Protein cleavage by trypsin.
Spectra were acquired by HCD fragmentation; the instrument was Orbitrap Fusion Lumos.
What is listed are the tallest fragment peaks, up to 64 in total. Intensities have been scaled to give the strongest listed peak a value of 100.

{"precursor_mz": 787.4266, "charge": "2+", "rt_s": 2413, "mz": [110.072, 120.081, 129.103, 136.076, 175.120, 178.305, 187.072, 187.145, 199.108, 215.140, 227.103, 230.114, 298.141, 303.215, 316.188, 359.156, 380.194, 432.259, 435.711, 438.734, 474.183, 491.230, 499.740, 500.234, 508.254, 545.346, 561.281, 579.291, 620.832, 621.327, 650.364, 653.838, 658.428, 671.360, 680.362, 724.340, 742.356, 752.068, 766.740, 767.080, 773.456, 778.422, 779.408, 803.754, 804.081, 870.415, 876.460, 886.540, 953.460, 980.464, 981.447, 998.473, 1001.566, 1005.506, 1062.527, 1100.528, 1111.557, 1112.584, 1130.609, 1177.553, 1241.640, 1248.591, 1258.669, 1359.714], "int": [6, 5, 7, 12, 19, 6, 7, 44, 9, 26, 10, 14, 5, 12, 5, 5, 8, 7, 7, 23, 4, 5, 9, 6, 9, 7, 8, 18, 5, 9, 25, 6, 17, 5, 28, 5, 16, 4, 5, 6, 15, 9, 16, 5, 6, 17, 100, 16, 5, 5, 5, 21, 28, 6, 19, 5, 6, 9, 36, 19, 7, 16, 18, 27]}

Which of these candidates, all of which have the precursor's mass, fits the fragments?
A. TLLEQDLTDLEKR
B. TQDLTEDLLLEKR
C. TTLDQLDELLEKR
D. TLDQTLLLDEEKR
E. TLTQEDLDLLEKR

Select E (TLTQEDLDLLEKR). Compare the matched b and y ions: 7 for A, 7 for B, 7 for C, 6 for D and 14 for E.

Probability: 99%
Peak identities: y1 +R = 175.120 | y2 +K = 303.215 | y3 +E = 432.259 | y4 +L = 545.346 | y5 +L = 658.428 | y6 +D = 773.456 | y7 +L = 886.540 | y8 +D = 1001.566 | y9 +E = 1130.609 | y10 +Q = 1258.669 | y11 +T = 1359.714 | y11^2+ = 680.362 | b2 +TL = 215.140 | b3 +T = 316.188 | y10-NH3 = 1241.640 | y10-H2O^2+ = 620.832 | y10-NH3^2+ = 621.327 | y11-H2O^2+ = 671.360 | a2 = 187.145 | parent-H2O^2+ = 778.422 | internal-TQ = 230.114 | internal-TQE = 359.156 | internal-TQED = 474.183